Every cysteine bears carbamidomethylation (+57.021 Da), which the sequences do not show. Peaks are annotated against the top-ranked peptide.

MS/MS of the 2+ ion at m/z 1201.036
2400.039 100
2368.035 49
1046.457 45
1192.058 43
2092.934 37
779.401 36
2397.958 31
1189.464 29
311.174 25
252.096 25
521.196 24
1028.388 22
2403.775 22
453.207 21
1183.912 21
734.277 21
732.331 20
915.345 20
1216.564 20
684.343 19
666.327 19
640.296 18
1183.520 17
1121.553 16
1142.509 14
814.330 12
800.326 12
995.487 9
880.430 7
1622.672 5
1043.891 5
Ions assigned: 640.296 y6 | 800.326 y7 +C | 915.345 y8 +D | 1622.672 y14 | 311.174 b3 +(+26.02)-VAN | 666.327 b7 | 779.401 b8 +L | 995.487 b10 +TD
Shortlist:
#1 (+26.02)-VANPSGNLTDTYVQDCGDGTYK	weak
Measured neutral mass: 2400.057 Da

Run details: Taxonomy: Mus musculus. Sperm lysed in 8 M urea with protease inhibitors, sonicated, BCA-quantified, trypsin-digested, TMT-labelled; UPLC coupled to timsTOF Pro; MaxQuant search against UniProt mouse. The sample: material: sperm from caudal epididymis; time: 8 weeks old; multiplexed genotypes: Tmem232 knockout and wild type. Protein digestion was performed with trypsin. Instrument: timsTOF Pro. The software merged each recognised isotope cluster into one peak at charge 1.